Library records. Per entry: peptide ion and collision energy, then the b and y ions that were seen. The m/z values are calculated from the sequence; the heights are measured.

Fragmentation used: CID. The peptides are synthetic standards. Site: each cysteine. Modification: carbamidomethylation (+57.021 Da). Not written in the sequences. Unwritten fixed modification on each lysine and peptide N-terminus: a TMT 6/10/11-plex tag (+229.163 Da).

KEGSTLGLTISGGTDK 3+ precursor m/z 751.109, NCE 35
mz:358.7390, rel:0.04, ann:b2 2+
mz:376.2757, rel:0.23, ann:y1
mz:430.7657, rel:0.02, ann:b4 2+
mz:453.7583, rel:0.01, ann:y7 2+
mz:481.2896, rel:0.08, ann:b5 2+
mz:491.3027, rel:0.09, ann:y2
mz:537.8316, rel:0.12, ann:b6 2+
mz:560.8242, rel:0.02, ann:y9 2+
mz:566.3423, rel:0.29, ann:b7 2+
mz:587.4281, rel:0.02, ann:b1
mz:592.3503, rel:0.10, ann:y3
mz:622.8843, rel:0.46, ann:b8 2+
mz:649.3718, rel:0.22, ann:y4
mz:673.4082, rel:0.70, ann:b9 2+
mz:706.3933, rel:0.53, ann:y5
mz:716.4707, rel:0.09, ann:b2
mz:729.9503, rel:0.34, ann:b10 2+
mz:739.9168, rel:0.01, ann:y13 2+
mz:773.4662, rel:0.03, ann:b11 2+
mz:773.4922, rel:0.59, ann:b3
mz:793.4253, rel:1.00, ann:y6
mz:801.9770, rel:0.11, ann:b12 2+
mz:830.4877, rel:0.18, ann:b13 2+
mz:881.0115, rel:0.12, ann:b14 2+
mz:906.5094, rel:0.22, ann:y7
mz:938.5250, rel:0.15, ann:b15 2+
mz:961.5718, rel:0.02, ann:b5
mz:1007.5571, rel:0.20, ann:y8
mz:1074.6559, rel:0.04, ann:b6
mz:1120.6411, rel:0.03, ann:y9
mz:1131.6774, rel:0.04, ann:b7
mz:1177.6626, rel:0.06, ann:y10
mz:1244.7615, rel:0.06, ann:b8
mz:1290.7467, rel:0.01, ann:y11
mz:1345.8091, rel:0.03, ann:b9

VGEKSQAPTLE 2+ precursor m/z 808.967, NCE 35
mz:261.1445, rel:0.03, ann:y2
mz:329.2386, rel:0.07, ann:b1
mz:362.1922, rel:0.01, ann:y3
mz:386.2601, rel:0.03, ann:b2
mz:459.2449, rel:0.21, ann:y4
mz:480.2999, rel:0.06, ann:b5 2+
mz:515.3027, rel:0.15, ann:b3
mz:530.2820, rel:0.24, ann:y5
mz:544.3292, rel:0.68, ann:b6 2+
mz:579.8478, rel:0.99, ann:b7 2+
mz:616.3402, rel:0.02, ann:y9 2+
mz:628.3741, rel:0.12, ann:b8 2+
mz:644.8510, rel:0.04, ann:y10 2+
mz:658.3406, rel:0.05, ann:y6
mz:678.8980, rel:0.86, ann:b9 2+
mz:735.4401, rel:1.00, ann:b10 2+
mz:745.3727, rel:0.11, ann:y7
mz:872.5605, rel:0.09, ann:b4
mz:959.5926, rel:0.06, ann:b5
mz:1087.6511, rel:0.26, ann:b6
mz:1102.6306, rel:0.11, ann:y8
mz:1158.6884, rel:0.55, ann:b7
mz:1231.6731, rel:0.02, ann:y9
mz:1288.6946, rel:0.15, ann:y10

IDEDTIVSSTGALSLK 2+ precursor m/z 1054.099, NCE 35
mz:343.2543, rel:0.05, ann:b1
mz:376.2757, rel:0.26, ann:y1
mz:458.2812, rel:0.38, ann:b2
mz:489.3598, rel:0.19, ann:y2
mz:576.3918, rel:0.38, ann:y3
mz:587.3238, rel:0.14, ann:b3
mz:689.4759, rel:0.23, ann:y4
mz:702.3508, rel:1.00, ann:b4
mz:703.4268, rel:0.19, ann:y12 2+
mz:760.5130, rel:0.14, ann:y5
mz:760.9403, rel:0.02, ann:y13 2+
mz:803.3984, rel:0.39, ann:b5
mz:817.5345, rel:0.31, ann:y6
mz:916.4825, rel:0.57, ann:b6
mz:918.5822, rel:0.28, ann:y7
mz:1005.6142, rel:0.39, ann:y8
mz:1015.5509, rel:0.76, ann:b7
mz:1092.6462, rel:0.90, ann:y9
mz:1102.5829, rel:0.17, ann:b8
mz:1189.6150, rel:0.06, ann:b9
mz:1191.7146, rel:0.66, ann:y10
mz:1290.6626, rel:0.05, ann:b10
mz:1304.7987, rel:0.17, ann:y11
mz:1347.6841, rel:0.07, ann:b11
mz:1405.8463, rel:0.62, ann:y12
mz:1418.7212, rel:0.23, ann:b12
mz:1520.8733, rel:0.12, ann:y13
mz:1531.8053, rel:0.22, ann:b13
mz:1618.8373, rel:0.08, ann:b14
mz:1649.9159, rel:0.22, ann:y14
mz:1731.9214, rel:0.05, ann:b15
mz:1764.9429, rel:0.11, ann:y15

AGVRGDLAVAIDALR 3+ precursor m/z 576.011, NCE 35
mz:175.1190, rel:0.04, ann:y1
mz:301.2073, rel:0.01, ann:b1
mz:307.2028, rel:0.04, ann:b4 2+
mz:335.7135, rel:0.01, ann:b5 2+
mz:358.2288, rel:0.01, ann:b2
mz:359.2401, rel:0.25, ann:y3
mz:393.2270, rel:0.56, ann:b6 2+
mz:449.7690, rel:0.05, ann:b7 2+
mz:457.2972, rel:0.03, ann:b3
mz:471.2926, rel:0.02, ann:y9 2+
mz:474.2671, rel:0.05, ann:y4
mz:485.2876, rel:0.11, ann:b8 2+
mz:534.8218, rel:0.19, ann:b9 2+
mz:557.3168, rel:0.31, ann:y11 2+
mz:587.3511, rel:0.04, ann:y5
mz:613.3983, rel:0.01, ann:b4
mz:626.8824, rel:0.09, ann:b11 2+
mz:635.3673, rel:0.02, ann:y12 2+
mz:658.3882, rel:0.10, ann:y6
mz:684.3959, rel:1.00, ann:b12 2+
mz:713.4122, rel:0.04, ann:y14 2+
mz:719.9144, rel:0.26, ann:b13 2+
mz:757.4567, rel:0.06, ann:y7
mz:776.4564, rel:0.06, ann:b14 2+
mz:785.4467, rel:0.22, ann:b6
mz:828.4938, rel:0.05, ann:y8
mz:941.5778, rel:0.17, ann:y9
mz:969.5679, rel:0.01, ann:b8
mz:1068.6364, rel:0.01, ann:b9
mz:1113.6262, rel:0.01, ann:y11

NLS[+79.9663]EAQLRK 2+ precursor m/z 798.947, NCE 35
mz:344.2131, rel:0.24, ann:b1
mz:376.2757, rel:0.49, ann:y1
mz:387.2634, rel:0.01, ann:y4 2+
mz:422.7820, rel:0.08, ann:y5 2+
mz:457.2972, rel:0.42, ann:b2
mz:487.3032, rel:0.04, ann:y6 2+
mz:532.3768, rel:0.24, ann:y2
mz:611.3132, rel:0.08, ann:b8 2+
mz:624.2955, rel:0.08, ann:b3
mz:627.3444, rel:0.13, ann:y8 2+
mz:645.4609, rel:0.36, ann:y3
mz:753.3381, rel:0.35, ann:b4
mz:773.5195, rel:0.22, ann:y4
mz:824.3752, rel:0.10, ann:b5
mz:844.5566, rel:0.68, ann:y5
mz:952.4338, rel:0.20, ann:b6
mz:973.5992, rel:1.00, ann:y6
mz:1065.5179, rel:0.10, ann:b7
mz:1140.5975, rel:0.09, ann:y7
mz:1221.6190, rel:0.17, ann:b8
mz:1253.6816, rel:0.06, ann:y8

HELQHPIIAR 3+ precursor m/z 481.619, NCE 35
mz:175.1190, rel:0.03, ann:y1
mz:246.1561, rel:0.01, ann:y2
mz:248.6395, rel:0.02, ann:b2 2+
mz:285.1921, rel:0.21, ann:y5 2+
mz:305.1815, rel:0.03, ann:b3 2+
mz:353.7216, rel:0.12, ann:y6 2+
mz:359.2401, rel:0.11, ann:y3
mz:367.2291, rel:0.04, ann:b1
mz:369.2108, rel:0.15, ann:b4 2+
mz:417.7509, rel:0.01, ann:y7 2+
mz:437.7403, rel:0.49, ann:b5 2+
mz:474.2929, rel:0.05, ann:y8 2+
mz:496.2717, rel:0.12, ann:b2
mz:542.8087, rel:0.04, ann:b7 2+
mz:569.3770, rel:1.00, ann:y5
mz:599.3507, rel:0.02, ann:b8 2+
mz:609.3558, rel:0.12, ann:b3
mz:634.8693, rel:0.05, ann:b9 2+
mz:706.4359, rel:0.10, ann:y6
mz:737.4144, rel:0.41, ann:b4
mz:874.4733, rel:0.08, ann:b5